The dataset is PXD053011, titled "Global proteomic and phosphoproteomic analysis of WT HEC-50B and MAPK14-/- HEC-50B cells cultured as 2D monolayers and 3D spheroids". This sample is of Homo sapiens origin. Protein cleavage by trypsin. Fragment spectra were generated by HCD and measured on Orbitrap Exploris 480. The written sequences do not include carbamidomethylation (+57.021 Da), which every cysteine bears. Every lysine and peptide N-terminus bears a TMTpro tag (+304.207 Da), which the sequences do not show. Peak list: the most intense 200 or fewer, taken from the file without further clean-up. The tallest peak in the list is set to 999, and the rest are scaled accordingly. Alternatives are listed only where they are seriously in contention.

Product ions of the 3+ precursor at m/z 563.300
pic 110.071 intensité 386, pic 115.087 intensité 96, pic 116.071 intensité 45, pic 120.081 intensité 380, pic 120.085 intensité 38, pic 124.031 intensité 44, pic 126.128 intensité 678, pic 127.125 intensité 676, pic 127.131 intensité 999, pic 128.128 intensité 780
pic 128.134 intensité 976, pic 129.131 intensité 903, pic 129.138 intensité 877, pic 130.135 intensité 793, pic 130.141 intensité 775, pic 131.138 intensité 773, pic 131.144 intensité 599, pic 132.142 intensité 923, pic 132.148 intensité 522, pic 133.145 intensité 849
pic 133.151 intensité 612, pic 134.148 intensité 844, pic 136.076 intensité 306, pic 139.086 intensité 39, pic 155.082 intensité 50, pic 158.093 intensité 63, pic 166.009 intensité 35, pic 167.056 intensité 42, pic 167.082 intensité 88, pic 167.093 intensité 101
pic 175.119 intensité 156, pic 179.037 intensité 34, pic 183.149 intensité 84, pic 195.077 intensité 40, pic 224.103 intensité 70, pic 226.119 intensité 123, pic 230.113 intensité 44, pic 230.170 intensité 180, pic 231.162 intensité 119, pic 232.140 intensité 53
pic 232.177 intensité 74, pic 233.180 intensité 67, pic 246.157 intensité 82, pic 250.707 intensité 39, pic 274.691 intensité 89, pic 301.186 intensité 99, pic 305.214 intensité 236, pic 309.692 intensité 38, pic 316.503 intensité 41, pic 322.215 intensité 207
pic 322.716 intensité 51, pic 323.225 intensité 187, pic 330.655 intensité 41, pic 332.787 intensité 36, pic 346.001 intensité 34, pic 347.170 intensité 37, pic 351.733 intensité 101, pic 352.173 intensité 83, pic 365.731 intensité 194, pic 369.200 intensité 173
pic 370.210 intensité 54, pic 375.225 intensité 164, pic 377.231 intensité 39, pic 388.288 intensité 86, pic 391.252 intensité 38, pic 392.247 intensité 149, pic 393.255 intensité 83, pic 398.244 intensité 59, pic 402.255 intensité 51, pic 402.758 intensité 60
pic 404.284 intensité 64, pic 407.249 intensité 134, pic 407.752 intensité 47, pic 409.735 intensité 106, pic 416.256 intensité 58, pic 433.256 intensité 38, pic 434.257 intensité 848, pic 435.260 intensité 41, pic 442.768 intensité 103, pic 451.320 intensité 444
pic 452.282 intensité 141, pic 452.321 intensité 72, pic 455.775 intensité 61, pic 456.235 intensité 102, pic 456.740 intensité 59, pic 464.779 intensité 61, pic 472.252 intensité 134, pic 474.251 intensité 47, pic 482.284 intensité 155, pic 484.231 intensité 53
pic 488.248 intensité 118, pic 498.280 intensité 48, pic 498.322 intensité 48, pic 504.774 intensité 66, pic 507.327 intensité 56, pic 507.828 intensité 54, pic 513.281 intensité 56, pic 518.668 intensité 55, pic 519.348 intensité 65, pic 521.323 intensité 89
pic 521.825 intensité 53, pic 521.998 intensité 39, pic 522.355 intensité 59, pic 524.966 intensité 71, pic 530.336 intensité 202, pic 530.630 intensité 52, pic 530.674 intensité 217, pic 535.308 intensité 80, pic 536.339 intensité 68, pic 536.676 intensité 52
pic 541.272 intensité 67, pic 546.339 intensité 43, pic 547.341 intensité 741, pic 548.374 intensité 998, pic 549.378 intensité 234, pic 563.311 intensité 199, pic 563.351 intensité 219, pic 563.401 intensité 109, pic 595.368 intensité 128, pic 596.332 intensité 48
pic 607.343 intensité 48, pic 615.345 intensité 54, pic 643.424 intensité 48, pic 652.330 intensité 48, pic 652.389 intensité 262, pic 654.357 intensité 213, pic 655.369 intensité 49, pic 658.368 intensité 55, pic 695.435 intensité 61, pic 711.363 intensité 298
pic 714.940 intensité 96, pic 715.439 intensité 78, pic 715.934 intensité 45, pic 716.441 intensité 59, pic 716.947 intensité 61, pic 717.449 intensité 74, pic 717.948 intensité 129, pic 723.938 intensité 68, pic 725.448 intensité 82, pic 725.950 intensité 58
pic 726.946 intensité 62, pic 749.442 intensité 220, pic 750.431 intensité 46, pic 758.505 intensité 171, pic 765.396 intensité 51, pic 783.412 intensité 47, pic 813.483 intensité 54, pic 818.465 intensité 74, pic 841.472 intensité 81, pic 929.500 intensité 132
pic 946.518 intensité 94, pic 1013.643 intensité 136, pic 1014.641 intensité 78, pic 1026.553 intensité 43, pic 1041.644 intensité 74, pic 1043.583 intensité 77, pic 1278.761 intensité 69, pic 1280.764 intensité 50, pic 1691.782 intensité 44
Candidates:
#1 ELPQS(ph)PGLIHGR - 99%
Modifications: phosphorylation on S5
Calculated monoisotopic mass: 1686.8779 Da
Cleavages seen: 9 of 11
Organism: Homo sapiens
Peptide ends: one end was not made by the enzyme
Order not shown by the fragments: P3-S5
Fragment assignments: 110.071 -> imm H; 126.128 -> reporter; 127.125 -> reporter; 127.131 -> reporter; 128.128 -> reporter; 128.134 -> reporter; 129.131 -> reporter; 129.138 -> reporter; 130.135 -> reporter; 130.141 -> reporter; 131.138 -> reporter; 131.144 -> reporter; 132.142 -> reporter; 132.148 -> reporter; 133.145 -> reporter; 133.151 -> reporter; 134.148 -> reporter; 158.093 -> y1-NH3; 175.119 -> y1; 232.140 -> y2; 305.214 -> intact tag; 352.173 -> y3-NH3; 369.200 -> y3; 375.225 -> y7++; 409.735 -> y8-H3PO4++; 434.257 -> b1; 435.260 -> b1 iso1; 482.284 -> y4; 519.348 -> a2; 547.341 -> b2; 595.368 -> y5; 652.389 -> y6; 749.442 -> y7; 818.465 -> y8-H3PO4; 841.472 -> b5-H3PO4; 946.518 -> y9-H3PO4; 1043.583 -> y10-H3PO4